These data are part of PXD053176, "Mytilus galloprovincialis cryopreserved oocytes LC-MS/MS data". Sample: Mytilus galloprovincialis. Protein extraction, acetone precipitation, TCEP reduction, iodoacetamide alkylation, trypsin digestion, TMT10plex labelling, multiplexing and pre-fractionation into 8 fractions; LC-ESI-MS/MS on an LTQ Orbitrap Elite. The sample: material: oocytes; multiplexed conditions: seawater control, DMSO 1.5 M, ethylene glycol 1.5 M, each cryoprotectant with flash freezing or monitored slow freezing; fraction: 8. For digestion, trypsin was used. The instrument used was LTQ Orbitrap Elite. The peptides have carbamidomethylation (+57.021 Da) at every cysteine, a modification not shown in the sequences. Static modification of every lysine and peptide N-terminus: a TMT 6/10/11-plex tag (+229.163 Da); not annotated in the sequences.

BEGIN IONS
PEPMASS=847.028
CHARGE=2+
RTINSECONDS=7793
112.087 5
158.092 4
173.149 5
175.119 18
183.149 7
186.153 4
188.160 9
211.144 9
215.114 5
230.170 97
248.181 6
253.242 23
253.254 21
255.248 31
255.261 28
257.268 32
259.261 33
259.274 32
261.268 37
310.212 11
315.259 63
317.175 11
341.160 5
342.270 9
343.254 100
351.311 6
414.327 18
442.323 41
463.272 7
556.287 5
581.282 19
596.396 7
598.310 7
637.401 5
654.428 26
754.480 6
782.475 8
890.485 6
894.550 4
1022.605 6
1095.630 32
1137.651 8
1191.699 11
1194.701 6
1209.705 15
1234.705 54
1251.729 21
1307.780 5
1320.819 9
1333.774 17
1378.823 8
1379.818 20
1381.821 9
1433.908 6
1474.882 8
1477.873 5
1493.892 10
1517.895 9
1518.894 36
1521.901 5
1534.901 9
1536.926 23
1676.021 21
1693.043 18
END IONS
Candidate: LVPGWTRPIVIGR
Confidence: almost certain, 99%
Modifications: only the fixed ones
Chemical formula: C77[13C]4H134N21[15N]O17
Monoisotopic mass: 1692.0402 Da
Intensity explained: 49%
Bond coverage: 6 of 12
Order not shown by the fragments: P3-G4, T6-R7, P8-G12
What each peak is: 112.087 [R-17 immonium], 158.092 [y1-17], 175.119 [y1], 215.114 [y2-17], 230.170 [cleaved tag], 310.212 [internal PIV], 315.259 [a1], 341.160 [internal PGW], 343.254 [b1], 414.327 [a2], 442.323 [b2], 596.396 [b4], 598.310 [internal PGWTR], 637.401 [y6-17], 654.428 [y6], 754.480 [a5], 782.475 [b5], 894.550 [y8-17], 1022.605 [b7-17], 1137.651 [y10-17], 1234.705 [y11-17], 1251.729 [y11], 1333.774 [y12-17], 1693.043 [parent]